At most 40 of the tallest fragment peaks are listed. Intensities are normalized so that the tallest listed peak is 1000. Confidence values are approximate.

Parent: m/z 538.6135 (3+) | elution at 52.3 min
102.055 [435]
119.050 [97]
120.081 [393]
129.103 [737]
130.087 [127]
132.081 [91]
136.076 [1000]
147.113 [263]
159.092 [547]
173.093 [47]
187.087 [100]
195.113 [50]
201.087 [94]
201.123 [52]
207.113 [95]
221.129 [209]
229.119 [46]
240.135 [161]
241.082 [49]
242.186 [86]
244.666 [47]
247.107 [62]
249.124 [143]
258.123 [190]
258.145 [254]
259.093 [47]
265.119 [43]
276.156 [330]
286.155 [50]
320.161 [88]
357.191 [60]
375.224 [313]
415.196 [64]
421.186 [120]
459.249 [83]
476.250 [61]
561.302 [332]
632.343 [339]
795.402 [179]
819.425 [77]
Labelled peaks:
147.113	y(1) +K
276.156	y(2) +E
375.224	y(3) +V
561.302	y(4) +W
632.343	y(5) +A
795.402	y(6) +Y
242.186	b(2) +LK
819.425	b(7)
129.103	y(1)-H2O
130.087	y(1)-NH3
258.145	y(2)-H2O
173.093	int. AE-CO
201.087	int. AE
201.123	int. VE-CO
221.129	int. TF-CO
229.119	int. VE
241.082	int. EE-H2O
249.124	int. TF
258.123	int. AW
259.093	int. EE
286.155	int. WV
320.161	int. TFA
357.191	int. AWV
415.196	int. WVE
421.186	int. YAW
102.055	E immonium
120.081	F immonium
136.076	Y immonium
159.092	W immonium
Ranking:
- LKTFAEEYAWVEK [99%]
PTMs: none
Calculated mass: 1612.8137 Da
Mass error: +3.1 ppm
Cleavages seen: 7 of 12
Precursor neutral mass: 1612.819 Da

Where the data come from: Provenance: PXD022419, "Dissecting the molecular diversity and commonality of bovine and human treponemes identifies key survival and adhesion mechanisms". Recorded for this sample: material: cell pellet. For digestion, trypsin was used. MS/MS acquired on Q Exactive.